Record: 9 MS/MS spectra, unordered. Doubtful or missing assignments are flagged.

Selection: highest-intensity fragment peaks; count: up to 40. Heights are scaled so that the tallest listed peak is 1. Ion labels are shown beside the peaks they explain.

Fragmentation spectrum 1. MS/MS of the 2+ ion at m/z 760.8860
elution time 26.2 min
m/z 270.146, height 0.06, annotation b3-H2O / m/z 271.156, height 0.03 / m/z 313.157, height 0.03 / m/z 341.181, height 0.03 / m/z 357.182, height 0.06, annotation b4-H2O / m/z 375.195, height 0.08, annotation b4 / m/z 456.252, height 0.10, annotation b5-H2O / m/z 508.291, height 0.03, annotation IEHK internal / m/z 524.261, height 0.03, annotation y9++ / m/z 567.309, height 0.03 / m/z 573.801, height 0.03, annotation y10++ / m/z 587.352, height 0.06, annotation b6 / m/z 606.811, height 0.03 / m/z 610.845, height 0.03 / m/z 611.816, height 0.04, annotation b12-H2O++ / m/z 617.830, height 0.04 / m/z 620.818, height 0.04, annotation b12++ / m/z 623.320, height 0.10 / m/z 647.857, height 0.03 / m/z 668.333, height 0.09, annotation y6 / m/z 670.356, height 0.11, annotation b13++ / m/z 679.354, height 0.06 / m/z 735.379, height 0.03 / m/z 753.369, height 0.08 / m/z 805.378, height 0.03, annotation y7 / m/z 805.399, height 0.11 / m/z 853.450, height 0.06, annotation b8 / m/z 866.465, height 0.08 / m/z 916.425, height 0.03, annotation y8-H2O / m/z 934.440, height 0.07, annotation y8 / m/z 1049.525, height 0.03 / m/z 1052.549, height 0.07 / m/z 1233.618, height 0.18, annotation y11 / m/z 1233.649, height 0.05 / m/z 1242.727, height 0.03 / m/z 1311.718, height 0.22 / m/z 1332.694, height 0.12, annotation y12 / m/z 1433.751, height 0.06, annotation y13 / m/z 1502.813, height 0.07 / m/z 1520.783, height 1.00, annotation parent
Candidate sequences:
1. STVSVIEHKDSGVY 99%
Molecular formula: C66H105N17O24
Precursor error: +3.7 ppm

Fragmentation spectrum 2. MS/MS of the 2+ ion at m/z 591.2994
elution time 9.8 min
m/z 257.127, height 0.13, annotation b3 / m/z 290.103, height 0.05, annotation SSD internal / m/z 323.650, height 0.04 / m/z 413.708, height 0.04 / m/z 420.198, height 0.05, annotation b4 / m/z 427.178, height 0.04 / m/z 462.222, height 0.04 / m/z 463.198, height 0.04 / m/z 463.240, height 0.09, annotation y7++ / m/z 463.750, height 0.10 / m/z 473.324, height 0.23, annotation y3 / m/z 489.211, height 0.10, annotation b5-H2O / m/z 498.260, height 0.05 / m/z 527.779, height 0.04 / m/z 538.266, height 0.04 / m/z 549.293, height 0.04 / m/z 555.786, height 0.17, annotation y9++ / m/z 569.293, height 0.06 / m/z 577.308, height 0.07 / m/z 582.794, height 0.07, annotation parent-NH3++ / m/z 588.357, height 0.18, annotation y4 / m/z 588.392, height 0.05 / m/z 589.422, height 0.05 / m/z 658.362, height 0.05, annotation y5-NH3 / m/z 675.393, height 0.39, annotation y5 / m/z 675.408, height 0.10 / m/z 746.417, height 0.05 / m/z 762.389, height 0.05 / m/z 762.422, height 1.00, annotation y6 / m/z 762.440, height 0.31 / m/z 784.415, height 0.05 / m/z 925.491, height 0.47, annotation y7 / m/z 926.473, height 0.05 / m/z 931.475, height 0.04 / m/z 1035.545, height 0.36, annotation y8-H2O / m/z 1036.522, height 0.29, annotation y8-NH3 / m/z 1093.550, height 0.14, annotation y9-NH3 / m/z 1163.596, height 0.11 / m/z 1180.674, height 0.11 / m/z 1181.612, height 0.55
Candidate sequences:
1. AGQYSSDLRK[+57.0215] 35%

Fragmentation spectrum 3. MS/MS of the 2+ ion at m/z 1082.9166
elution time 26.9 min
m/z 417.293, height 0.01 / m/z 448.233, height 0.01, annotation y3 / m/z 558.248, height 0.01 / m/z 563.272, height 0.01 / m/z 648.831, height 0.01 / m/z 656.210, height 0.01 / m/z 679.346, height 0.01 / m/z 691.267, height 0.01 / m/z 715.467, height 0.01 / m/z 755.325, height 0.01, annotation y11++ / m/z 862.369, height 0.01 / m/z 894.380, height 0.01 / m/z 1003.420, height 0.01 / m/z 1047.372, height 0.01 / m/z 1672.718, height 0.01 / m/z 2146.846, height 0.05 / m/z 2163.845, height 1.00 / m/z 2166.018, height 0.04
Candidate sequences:
1. C[+57.0215]SEDYWNDEC[+57.0215]NKDC[+57.0215]LR selected as M+1 60%

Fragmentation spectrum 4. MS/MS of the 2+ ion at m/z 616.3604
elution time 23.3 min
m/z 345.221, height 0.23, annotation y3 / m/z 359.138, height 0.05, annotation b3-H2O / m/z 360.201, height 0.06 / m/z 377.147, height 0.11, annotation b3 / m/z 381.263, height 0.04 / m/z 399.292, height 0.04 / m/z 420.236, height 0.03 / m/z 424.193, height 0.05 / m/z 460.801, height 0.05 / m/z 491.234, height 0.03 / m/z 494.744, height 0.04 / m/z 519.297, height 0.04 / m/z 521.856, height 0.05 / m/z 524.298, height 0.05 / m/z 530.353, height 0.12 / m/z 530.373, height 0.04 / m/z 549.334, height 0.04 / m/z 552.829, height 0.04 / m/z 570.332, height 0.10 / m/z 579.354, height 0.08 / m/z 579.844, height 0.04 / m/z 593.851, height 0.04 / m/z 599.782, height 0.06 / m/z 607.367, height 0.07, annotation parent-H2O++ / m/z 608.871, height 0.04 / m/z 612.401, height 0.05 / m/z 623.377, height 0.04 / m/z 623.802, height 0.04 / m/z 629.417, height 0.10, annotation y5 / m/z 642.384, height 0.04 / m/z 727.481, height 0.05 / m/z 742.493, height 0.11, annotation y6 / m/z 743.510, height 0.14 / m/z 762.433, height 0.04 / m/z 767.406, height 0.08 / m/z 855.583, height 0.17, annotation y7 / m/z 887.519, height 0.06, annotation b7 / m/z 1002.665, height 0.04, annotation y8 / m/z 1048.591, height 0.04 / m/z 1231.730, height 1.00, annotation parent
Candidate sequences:
1. [+57.0215]-DGFIIRKPTK 45%
2. D[+57.0215]GFIIRKPTK 20%

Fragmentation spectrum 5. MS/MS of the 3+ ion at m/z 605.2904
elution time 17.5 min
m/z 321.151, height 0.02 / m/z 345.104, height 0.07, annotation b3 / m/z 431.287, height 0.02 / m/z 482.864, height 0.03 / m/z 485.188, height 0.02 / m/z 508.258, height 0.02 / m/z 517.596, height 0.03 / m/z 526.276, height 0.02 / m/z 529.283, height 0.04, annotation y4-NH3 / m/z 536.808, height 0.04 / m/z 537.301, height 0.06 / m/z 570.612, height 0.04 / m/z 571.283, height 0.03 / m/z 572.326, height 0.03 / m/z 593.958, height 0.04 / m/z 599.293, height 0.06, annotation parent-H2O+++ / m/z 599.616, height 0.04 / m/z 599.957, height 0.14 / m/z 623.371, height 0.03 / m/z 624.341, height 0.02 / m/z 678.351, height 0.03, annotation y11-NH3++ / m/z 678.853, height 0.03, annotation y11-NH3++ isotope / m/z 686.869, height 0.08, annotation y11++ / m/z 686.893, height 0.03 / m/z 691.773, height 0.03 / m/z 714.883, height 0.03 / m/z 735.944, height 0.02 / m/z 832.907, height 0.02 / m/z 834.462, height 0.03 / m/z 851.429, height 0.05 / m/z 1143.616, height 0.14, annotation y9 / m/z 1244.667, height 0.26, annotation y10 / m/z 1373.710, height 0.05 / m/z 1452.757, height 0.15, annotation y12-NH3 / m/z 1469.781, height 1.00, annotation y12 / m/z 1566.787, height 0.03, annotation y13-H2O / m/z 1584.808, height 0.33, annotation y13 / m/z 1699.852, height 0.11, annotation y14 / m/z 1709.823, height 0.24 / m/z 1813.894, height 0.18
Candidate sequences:
1. NDDPQTASRPWDK[+57.0215]AR 35%

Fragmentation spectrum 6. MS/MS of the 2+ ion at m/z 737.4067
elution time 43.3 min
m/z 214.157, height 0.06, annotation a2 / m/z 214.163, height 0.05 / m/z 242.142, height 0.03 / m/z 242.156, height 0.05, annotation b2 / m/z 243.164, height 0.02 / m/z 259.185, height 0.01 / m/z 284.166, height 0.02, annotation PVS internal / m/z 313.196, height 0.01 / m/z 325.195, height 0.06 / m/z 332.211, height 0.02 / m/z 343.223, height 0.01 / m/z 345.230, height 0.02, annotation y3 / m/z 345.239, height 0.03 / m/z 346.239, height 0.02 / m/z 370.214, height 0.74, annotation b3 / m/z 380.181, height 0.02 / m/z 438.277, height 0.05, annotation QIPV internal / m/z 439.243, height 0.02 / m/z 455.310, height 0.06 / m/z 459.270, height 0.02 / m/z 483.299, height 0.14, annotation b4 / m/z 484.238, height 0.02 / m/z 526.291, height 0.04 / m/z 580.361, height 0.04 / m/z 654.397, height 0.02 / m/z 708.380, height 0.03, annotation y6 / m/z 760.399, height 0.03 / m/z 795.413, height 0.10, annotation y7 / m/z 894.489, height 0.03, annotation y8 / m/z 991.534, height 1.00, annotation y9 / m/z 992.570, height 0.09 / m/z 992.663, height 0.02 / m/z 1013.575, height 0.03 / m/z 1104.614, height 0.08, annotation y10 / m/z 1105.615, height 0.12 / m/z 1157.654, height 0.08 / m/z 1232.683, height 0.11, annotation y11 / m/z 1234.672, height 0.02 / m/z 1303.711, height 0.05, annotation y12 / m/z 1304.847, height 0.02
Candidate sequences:
1. [+57.0215]-IAQIPVSEAYLGR 90%
Molecular formula: C66H108N18O20
Precursor error: +0.1 ppm

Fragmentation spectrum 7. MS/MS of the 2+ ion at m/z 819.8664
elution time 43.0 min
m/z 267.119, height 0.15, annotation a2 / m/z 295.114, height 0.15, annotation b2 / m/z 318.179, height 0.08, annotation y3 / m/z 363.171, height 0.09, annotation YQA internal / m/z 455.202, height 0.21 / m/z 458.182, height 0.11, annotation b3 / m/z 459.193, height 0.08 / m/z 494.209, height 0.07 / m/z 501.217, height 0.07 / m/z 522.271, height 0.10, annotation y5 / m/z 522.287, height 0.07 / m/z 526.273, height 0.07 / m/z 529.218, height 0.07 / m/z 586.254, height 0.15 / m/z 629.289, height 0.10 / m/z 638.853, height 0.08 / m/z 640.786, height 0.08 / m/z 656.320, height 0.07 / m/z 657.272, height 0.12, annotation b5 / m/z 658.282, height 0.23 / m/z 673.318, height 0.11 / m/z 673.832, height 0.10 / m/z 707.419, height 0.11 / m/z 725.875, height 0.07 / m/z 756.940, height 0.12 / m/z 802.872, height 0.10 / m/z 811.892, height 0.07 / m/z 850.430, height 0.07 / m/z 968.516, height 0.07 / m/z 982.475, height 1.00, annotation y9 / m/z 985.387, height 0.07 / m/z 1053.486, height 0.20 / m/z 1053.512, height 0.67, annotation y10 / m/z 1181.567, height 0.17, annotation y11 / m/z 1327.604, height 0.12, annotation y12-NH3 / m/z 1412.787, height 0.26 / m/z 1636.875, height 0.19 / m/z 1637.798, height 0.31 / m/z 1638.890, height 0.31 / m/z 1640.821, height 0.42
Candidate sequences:
1. MYYQAPSEFGFGKN 90%
Molecular formula: C76H103N17O22S
Precursor error: -0.1 ppm

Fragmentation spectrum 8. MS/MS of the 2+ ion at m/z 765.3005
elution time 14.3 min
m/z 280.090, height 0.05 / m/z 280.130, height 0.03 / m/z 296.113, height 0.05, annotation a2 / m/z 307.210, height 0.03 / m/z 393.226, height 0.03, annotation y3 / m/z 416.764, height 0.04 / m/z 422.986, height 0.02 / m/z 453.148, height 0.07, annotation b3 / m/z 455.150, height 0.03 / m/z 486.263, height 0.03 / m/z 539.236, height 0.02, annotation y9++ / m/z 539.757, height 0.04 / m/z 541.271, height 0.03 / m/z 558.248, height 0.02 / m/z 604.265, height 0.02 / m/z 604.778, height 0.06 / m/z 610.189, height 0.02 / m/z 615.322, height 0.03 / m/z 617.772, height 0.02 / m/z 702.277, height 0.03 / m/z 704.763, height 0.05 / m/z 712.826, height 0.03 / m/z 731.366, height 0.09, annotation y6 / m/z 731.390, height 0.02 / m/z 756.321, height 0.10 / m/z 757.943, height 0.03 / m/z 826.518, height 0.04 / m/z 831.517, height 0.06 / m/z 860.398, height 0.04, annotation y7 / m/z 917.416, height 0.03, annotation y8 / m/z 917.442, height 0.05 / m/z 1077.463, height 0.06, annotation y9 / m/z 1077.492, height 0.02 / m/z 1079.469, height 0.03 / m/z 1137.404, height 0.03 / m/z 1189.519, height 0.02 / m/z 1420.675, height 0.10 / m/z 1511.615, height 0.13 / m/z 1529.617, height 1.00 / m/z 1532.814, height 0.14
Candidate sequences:
1. C[+57.0215]YEC[+57.0215]GESGH[+57.0215]FAR 40%

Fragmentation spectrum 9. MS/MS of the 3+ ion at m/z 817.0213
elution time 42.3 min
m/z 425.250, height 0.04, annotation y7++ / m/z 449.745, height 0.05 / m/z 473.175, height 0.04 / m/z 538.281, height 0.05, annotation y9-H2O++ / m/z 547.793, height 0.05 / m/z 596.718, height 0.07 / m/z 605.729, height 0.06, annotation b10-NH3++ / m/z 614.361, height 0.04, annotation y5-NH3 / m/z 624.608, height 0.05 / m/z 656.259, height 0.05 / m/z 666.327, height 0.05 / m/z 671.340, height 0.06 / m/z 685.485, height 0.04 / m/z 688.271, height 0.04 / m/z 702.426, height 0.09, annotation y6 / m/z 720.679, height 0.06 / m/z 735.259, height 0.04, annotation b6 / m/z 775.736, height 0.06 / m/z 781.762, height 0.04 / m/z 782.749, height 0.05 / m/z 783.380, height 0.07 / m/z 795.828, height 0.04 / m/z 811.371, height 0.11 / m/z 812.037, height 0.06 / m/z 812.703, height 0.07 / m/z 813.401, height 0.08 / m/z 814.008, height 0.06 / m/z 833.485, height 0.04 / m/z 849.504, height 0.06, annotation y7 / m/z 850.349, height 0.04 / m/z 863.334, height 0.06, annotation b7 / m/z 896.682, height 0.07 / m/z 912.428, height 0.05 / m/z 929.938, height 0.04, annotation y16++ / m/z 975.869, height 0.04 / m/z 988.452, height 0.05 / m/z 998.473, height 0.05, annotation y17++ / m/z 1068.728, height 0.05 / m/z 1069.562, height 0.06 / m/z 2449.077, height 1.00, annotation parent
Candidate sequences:
1. C[+39.9949]FYHSGQYNSEEDFAELNKK 40%

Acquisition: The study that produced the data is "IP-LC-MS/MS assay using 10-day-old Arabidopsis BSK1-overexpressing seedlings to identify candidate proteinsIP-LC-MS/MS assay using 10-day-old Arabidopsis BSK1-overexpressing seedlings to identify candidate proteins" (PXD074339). The sample is from Arabidopsis thaliana. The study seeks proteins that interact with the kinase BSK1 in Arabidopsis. Sample details: material: seedlings; time: 10 days; extract: anti-GFP immunoprecipitation. The digesting enzyme was trypsin. Recorded with CID fragmentation (instrument: timsTOF Pro).